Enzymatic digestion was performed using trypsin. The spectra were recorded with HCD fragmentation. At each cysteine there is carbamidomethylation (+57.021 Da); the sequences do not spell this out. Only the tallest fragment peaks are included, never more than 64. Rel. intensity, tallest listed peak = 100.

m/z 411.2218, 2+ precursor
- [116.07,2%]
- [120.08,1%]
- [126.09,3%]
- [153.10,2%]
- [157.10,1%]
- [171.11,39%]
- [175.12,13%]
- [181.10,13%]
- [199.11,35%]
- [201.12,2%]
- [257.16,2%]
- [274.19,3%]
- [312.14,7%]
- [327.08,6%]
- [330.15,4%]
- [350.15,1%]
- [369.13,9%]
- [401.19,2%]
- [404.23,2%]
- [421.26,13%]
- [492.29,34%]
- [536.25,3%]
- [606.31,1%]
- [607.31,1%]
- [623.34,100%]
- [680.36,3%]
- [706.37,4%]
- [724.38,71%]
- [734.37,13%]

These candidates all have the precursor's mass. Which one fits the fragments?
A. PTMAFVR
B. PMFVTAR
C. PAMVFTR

The peptide is PTMAFVR (A). Ion matches (b and y): 9 for A, 2 for B and 2 for C.

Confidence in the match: 99%
Interpreted peaks: 175.12 is y_1 | 274.19 is y_2 | 421.26 is y_3 | 492.29 is y_4 | 623.34 is y_5 | 724.38 is y_6 | 199.11 is b_2 | 330.15 is b_3 | 401.19 is b_4 | 257.16 is y_2-17 | 404.23 is y_3-17 | 606.31 is y_5-17 | 706.37 is y_6-18 | 181.10 is b_2-18 | 312.14 is b_3-18 | 171.11 is a_2 | 350.15 is int MAF | 120.08 is immonium F